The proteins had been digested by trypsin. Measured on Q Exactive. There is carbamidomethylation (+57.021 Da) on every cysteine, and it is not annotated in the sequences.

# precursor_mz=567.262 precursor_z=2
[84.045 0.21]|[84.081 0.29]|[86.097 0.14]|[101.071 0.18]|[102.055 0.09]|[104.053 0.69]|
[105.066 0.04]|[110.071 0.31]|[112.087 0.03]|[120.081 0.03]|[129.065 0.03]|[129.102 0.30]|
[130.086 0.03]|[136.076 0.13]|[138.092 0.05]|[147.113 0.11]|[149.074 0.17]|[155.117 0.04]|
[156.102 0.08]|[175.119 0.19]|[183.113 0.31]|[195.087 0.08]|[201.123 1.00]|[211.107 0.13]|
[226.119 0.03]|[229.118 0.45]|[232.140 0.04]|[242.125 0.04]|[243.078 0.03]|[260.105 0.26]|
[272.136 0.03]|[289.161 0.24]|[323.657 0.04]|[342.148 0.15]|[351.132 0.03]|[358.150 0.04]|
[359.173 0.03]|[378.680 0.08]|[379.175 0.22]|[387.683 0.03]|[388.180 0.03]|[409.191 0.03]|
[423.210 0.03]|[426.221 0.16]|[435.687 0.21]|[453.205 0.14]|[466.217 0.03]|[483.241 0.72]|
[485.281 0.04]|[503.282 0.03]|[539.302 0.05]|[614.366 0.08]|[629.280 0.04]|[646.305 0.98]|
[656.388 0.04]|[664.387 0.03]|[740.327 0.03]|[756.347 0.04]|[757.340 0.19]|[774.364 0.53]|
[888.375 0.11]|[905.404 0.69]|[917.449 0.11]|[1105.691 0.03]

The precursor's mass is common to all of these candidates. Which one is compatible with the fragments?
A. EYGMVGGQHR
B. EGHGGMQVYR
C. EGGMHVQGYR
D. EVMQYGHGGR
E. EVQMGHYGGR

It's D: EVMQYGHGGR.

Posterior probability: 99%
Identified fragments: 175.119 [y1]; 232.140 [y2]; 289.161 [y3]; 426.221 [y4]; 483.241 [y5]; 242.125 [y5++]; 646.305 [y6]; 323.657 [y6++]; 774.364 [y7]; 387.683 [y7++]; 905.404 [y8]; 453.205 [y8++]; 229.118 [b2]; 272.136 [y3-NH3]; 409.191 [y4-NH3]; 466.217 [y5-NH3]; 629.280 [y6-NH3]; 757.340 [y7-NH3]; 379.175 [y7-NH3++]; 888.375 [y8-NH3]; 211.107 [b2-H2O]; 342.148 [b3-H2O]; 102.055 [a1]; 201.123 [a2]; 195.087 [int GH]; 260.105 [int MQ]; 358.150 [int YGH]; 359.173 [int VMQ]; 84.045 [imm E-H2O]; 101.071 [imm Q]; 104.053 [imm M]; 110.071 [imm H]; 112.087 [imm R-NH3]; 136.076 [imm Y]